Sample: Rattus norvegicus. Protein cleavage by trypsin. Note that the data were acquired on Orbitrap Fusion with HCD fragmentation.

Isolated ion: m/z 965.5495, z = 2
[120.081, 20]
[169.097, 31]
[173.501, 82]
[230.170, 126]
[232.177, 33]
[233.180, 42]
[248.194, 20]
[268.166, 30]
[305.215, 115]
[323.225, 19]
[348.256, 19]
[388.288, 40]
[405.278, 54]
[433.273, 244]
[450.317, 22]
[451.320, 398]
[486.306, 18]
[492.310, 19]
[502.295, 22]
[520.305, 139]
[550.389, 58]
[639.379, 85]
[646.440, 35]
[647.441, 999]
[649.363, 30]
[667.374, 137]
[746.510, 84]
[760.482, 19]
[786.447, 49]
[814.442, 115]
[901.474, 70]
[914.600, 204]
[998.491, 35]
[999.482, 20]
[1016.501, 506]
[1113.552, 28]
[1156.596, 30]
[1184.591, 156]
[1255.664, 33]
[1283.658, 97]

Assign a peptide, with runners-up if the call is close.
[+304.2071]-QSFFSDPAVPVK[+304.2071]
Posterior probability: 0.99
Other possibilities: none

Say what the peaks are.
| m/z | ion |
|---|---|
| 120.08 | imm F |
| 169.10 | int. PA |
| 268.17 | int. PAV |
| 305.22 | whole tag |
| 405.28 | a1 |
| 433.27 | b1 |
| 451.32 | y1 |
| 492.31 | a2 |
| 502.30 | b2-H2O |
| 520.31 | b2 |
| 550.39 | y2 |
| 639.38 | a3 |
| 647.44 | y3 |
| 649.36 | b3-H2O |
| 667.37 | b3 |
| 746.51 | y4 |
| 786.45 | a4 |
| 814.44 | b4 |
| 901.47 | b5 |
| 914.60 | y6 |
| 998.49 | b6-H2O |
| 999.48 | b6-NH3 |
| 1016.50 | b6 |
| 1113.55 | b7 |
| 1156.60 | a8 |
| 1184.59 | b8 |
| 1255.66 | a9 |
| 1283.66 | b9 |

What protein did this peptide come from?
Gamma-aminobutyric acid type B receptor subunit 1 (Gabbr1, Q9Z0U4), residues 340 to 351.